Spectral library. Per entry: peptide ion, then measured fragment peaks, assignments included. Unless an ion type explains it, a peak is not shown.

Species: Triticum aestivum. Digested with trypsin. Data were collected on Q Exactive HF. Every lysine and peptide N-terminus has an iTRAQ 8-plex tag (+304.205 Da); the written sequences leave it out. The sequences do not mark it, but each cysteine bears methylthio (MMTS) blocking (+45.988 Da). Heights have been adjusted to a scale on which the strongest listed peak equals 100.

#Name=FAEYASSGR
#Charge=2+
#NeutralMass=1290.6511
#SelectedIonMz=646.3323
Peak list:
#1 112.087 26 "immonium R-NH3"
#2 136.075 67 "immonium Y"
#3 158.092 36 "y1-NH3"
#4 175.118 100 "y1"
#5 215.112 15 "y2-NH3"
#6 232.139 24 "y2"
#7 302.143 15 "y3-NH3"
#8 305.209 43 "intact tag"
#9 406.203 17 "y4"
#10 452.276 34 "b1"
#11 640.301 53 "y6"
#12 652.359 69 "b3"
#13 815.418 43 "b4"
#14 840.376 27 "y8"
#15 886.452 18 "b5"
END
Estimated probability: 99%

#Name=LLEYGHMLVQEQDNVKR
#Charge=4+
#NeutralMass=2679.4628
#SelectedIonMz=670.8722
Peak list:
#1 101.071 5 "immonium Q"
#2 102.055 4 "immonium E"
#3 104.053 8 "immonium M"
#4 110.071 100 "immonium H"
#5 136.075 27 "immonium Y"
#6 158.092 4 "y1-NH3"
#7 167.092 8 "int(GH-CO)"
#8 175.119 27 "y1"
#9 195.087 5 "int(GH)"
#10 269.106 4 "int(HM)"
#11 305.210 11 "intact tag"
#12 326.128 4 "int(GHM)"
#13 390.298 5 "a1"
#14 410.766 11 "y4^2"
#15 418.293 39 "b1"
#16 468.272 6 "y5^2"
#17 509.285 31 "b6^2"
#18 531.378 11 "b2"
#19 532.307 4 "y6^2"
#20 574.805 12 "b7^2"
#21 596.828 6 "y7^2"
#22 600.990 8 "y12^3"
#23 631.344 6 "b8^2"
#24 642.413 78 "b3-H2O"
#25 652.341 4 "y8-NH3^2"
#26 660.419 30 "b3"
#27 660.863 11 "y8^2"
#28 666.368 5 "parent-H2O^4"
#29 710.394 24 "y9^2"
#30 766.937 24 "y10^2"
#31 820.523 7 "y4"
#32 823.484 11 "b4"
#33 832.455 23 "y11^2"
#34 880.506 39 "b5"
END
Estimated probability: 99%

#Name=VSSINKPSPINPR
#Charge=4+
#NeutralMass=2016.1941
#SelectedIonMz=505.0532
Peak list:
#1 112.087 8 "immonium R-NH3"
#2 158.092 8 "y1-NH3"
#3 175.119 41 "y1"
#4 255.145 12 "y2-NH3"
#5 272.171 16 "y2"
#6 298.679 10 "y5^2"
#7 325.186 8 "int(PIN)"
#8 369.188 8 "y3-NH3"
#9 376.282 8 "a1"
#10 386.214 9 "y3"
#11 390.722 7 "y7^2"
#12 404.277 48 "b1"
#13 473.299 14 "b2-H2O"
#14 491.306 9 "b2"
#15 499.299 6 "y4"
#16 550.348 4 "a3"
#17 560.332 35 "b3-H2O"
#18 578.342 30 "b3"
#19 596.351 46 "y5"
#20 597.874 5 "y8-H2O^2"
#21 606.872 5 "y8^2"
#22 619.385 12 "b6^2"
#23 663.891 10 "y9^2"
#24 673.412 8 "b4-H2O"
#25 683.378 15 "y6"
#26 691.424 8 "b4"
#27 762.422 8 "y7-H2O"
#28 780.435 100 "y7"
#29 805.467 8 "b5"
END
Estimated probability: 99%

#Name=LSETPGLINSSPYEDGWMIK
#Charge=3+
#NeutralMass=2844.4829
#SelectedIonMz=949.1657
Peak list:
#1 136.075 12 "immonium Y"
#2 155.081 12 "int(PG)"
#3 159.091 16 "immonium W"
#4 184.071 7 "int(NS-H2O)"
#5 185.092 3 "int(SP)"
#6 202.081 9 "int(NS)"
#7 228.134 8 "int(IN)"
#8 233.128 41 "int(PY-CO)"
#9 244.107 5 "int(GW)"
#10 261.123 25 "int(PY)"
#11 268.165 12 "int(PGL)"
#12 293.112 4 "int(YE)"
#13 305.209 10 "intact tag"
#14 348.155 3 "int(SPY)"
#15 359.134 6 "int(DGW)"
#16 381.249 5 "int(PGLI)"
#17 390.165 23 "int(PYE)"
#18 390.297 4 "a1"
#19 408.139 4 "int(YED)"
#20 418.293 45 "b1"
#21 451.314 86 "y1"
#22 477.198 3 "int(SPYE)"
#23 487.314 6 "b2-H2O"
#24 495.292 8 "int(PGLIN)"
#25 505.192 26 "int(PYED)"
#26 505.325 14 "b2"
#27 562.213 7 "int(PYEDG)"
#28 564.398 54 "y2"
#29 606.372 5 "a3"
#30 616.357 8 "b3-H2O"
#31 634.368 44 "b3"
#32 695.438 57 "y3"
#33 707.420 10 "a4"
#34 712.861 3 "y9-H2O^2"
#35 717.404 28 "b4-H2O"
#36 721.865 14 "y9^2"
#37 735.414 94 "b4"
#38 748.292 8 "int(PYEDGW)"
#39 871.478 4 "b6-H2O"
#40 881.516 13 "y4"
#41 889.488 71 "b6"
#42 938.538 30 "y5"
#43 974.577 24 "a7"
#44 984.561 5 "b7-H2O"
#45 1002.571 100 "b7"
#46 1053.565 22 "y6"
#47 1087.659 3 "a8"
#48 1115.655 43 "b8"
#49 1164.594 4 "y7-H2O"
#50 1182.609 12 "y7"
#51 1229.699 15 "b9"
#52 1298.719 3 "b10-H2O"
#53 1316.730 7 "b10"
#54 1345.669 5 "y8"
#55 1375.766 4 "a11"
#56 1385.752 13 "b11-H2O"
#57 1403.762 14 "b11"
#58 1442.723 25 "y9"
END
Estimated probability: 99%